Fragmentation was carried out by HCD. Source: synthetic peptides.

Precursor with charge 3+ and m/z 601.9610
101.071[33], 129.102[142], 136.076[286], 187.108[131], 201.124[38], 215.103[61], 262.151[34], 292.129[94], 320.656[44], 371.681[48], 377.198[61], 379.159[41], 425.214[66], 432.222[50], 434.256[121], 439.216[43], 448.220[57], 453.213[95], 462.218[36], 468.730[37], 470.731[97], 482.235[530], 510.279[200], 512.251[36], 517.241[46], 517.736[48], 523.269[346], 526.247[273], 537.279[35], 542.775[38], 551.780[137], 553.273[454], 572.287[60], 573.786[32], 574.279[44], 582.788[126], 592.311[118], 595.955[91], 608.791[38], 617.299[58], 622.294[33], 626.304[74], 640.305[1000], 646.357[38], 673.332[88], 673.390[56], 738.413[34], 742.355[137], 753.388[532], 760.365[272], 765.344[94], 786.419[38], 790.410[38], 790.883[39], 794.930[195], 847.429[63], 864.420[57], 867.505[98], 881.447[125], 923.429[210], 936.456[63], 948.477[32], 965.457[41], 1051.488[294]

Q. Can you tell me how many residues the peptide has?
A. It contains 16 residues.

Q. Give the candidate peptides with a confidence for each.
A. KPC(+57.02)SVTSYQLSAGYSR (0.99)

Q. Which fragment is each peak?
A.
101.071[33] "immonium Q", 129.102[142] "unknown", 136.076[286] "immonium Y", 187.108[131] "int SV", 201.124[38] "int VT", 215.103[61] "unknown", 262.151[34] "y2", 292.129[94] "int YQ", 320.656[44] "y6(2+)", 371.681[48] "b7-18(2+)", 377.198[61] "y7(2+)", 379.159[41] "int SYQ", 425.214[66] "y3", 432.222[50] "y8-18(2+)", 434.256[121] "unknown", 439.216[43] "unknown", 448.220[57] "unknown", 453.213[95] "b8-18(2+)", 462.218[36] "b8(2+)", 468.730[37] "unknown", 470.731[97] "unknown", 482.235[530] "y4", 510.279[200] "unknown", 512.251[36] "unknown", 517.241[46] "b9-18(2+)", 517.736[48] "b9-17(2+)", 523.269[346] "unknown", 526.247[273] "b9(2+)", 537.279[35] "unknown", 542.775[38] "unknown", 551.780[137] "unknown", 553.273[454] "y5", 572.287[60] "b5", 573.786[32] "b10-18(2+)", 574.279[44] "b10-17(2+)", 582.788[126] "b10(2+)", 592.311[118] "unknown", 595.955[91] "parent-18(3+)", 608.791[38] "unknown", 617.299[58] "b11-18(2+)", 622.294[33] "y6-18", 626.304[74] "b11(2+)", 640.305[1000] "y6", 646.357[38] "unknown", 673.332[88] "b6", 673.390[56] "unknown", 738.413[34] "unknown", 742.355[137] "b7-18", 753.388[532] "y7", 760.365[272] "b7", 765.344[94] "unknown", 786.419[38] "unknown", 790.410[38] "unknown", 790.883[39] "unknown", 794.930[195] "unknown", 847.429[63] "unknown", 864.420[57] "y8-17", 867.505[98] "unknown", 881.447[125] "y8", 923.429[210] "b8", 936.456[63] "unknown", 948.477[32] "unknown", 965.457[41] "unknown", 1051.488[294] "b9"

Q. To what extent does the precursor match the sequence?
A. The expected m/z is 601.9613, making the error -0.5 ppm.

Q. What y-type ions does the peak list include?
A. y2, y3, y4, y5, y6, y7 and y8.